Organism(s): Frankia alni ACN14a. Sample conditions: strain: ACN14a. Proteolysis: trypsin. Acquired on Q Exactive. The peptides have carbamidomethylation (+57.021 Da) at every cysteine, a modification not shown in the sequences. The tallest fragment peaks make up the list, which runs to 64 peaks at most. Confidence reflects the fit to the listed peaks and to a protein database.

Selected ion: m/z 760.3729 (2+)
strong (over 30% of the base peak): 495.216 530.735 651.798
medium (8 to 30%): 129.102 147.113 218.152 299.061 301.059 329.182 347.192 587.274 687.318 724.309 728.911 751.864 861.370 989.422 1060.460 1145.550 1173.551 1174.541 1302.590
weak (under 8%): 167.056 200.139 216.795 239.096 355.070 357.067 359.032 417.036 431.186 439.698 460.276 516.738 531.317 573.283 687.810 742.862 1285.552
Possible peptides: {"RYSEGMHQAIEAK": 0.99}
Modifications: none | Formula: C64H102N20O21S | Precursor mass error: +4.2 ppm | Explained intensity: 77% | Bonds covered: 7 of 12 | Taxon: Frankia alni | Precursor neutral mass: 1518.731 Da
Annotation: y1-H2O = 129.102, y1 = 147.113, y2-H2O = 200.139, y2 = 218.152, y3-H2O = 329.182, y3 = 347.192, b7++ = 431.186, y4 = 460.276, b8++ = 495.216, b9++ = 530.735, y5 = 531.317, b10++ = 587.274, b11++ = 651.798, b12++ = 687.318, b6 = 724.309, b7 = 861.370, b8 = 989.422, b9 = 1060.460, a10 = 1145.550, b10 = 1173.551, b11-NH3 = 1285.552, b11 = 1302.590